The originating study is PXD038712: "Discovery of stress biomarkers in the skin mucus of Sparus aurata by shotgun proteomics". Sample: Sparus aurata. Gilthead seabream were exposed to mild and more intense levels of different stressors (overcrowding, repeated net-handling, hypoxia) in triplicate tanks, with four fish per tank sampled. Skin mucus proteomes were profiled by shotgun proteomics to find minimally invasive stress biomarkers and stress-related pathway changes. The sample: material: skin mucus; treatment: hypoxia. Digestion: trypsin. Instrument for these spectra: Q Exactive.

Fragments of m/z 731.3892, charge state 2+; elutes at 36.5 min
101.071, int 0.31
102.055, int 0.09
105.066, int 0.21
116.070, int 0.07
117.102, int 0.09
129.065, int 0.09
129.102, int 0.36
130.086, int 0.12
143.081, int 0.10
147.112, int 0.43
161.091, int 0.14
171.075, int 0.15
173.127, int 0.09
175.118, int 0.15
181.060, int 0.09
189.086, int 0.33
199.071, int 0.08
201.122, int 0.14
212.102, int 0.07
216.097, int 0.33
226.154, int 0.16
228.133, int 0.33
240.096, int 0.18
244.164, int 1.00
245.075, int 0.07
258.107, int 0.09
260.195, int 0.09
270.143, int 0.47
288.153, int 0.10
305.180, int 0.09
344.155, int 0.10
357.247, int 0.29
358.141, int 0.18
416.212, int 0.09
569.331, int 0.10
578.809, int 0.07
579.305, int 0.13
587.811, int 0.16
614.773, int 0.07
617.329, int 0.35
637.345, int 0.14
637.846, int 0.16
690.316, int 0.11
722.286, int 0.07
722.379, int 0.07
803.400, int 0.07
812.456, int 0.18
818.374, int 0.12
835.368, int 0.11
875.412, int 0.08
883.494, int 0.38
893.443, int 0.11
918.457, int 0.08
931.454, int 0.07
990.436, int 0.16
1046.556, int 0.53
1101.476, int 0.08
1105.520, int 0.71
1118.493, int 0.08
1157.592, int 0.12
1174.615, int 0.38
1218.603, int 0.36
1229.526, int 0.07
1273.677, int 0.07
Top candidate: STVQYASRPDLPK, probability 0.99
PTMs: none; Calculated mass: 1460.7623 Da; Mass error: +1.0 ppm; Cleavages seen: 9 of 12; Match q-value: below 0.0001; Protein: Palmitoyl-protein thioesterase ABHD10, mitochondrial (ABHD10, A0A671TV69); Residues the ladder does not order: S1-T2, S7-R8, P9-D10
Peak assignments: y1 (147.112); y2 (244.164); y3 (357.247); y5 (569.331); y7 (812.456); y8 (883.494); y9 (1046.556); y10 (1174.615); y10++ (587.811); y11 (1273.677); y11++ (637.345); b2 (189.086); b3 (288.153); b4 (416.212); b8 (893.443); b10 (1105.520); b11 (1218.603); y1-H2O (129.102); y1-NH3 (130.086); y2-H2O (226.154); y10-NH3 (1157.592); y10-H2O++ (578.809); b2-H2O (171.075); b3-H2O (270.143); a2 (161.091); precursor-H2O++ (722.379); internal TV-CO (173.127); internal TV (201.122); internal VQ (228.133); imm Q (101.071); y11++ 13C (637.846)
Further peaks fit a co-eluting peptide: SQQQDEEPMEIK/2 at m/z 731.33, with b2 (216.097); y2 (260.195); b3 (344.155); y5 (617.329); y7 (875.412); y8 (990.436); y9 (1118.493)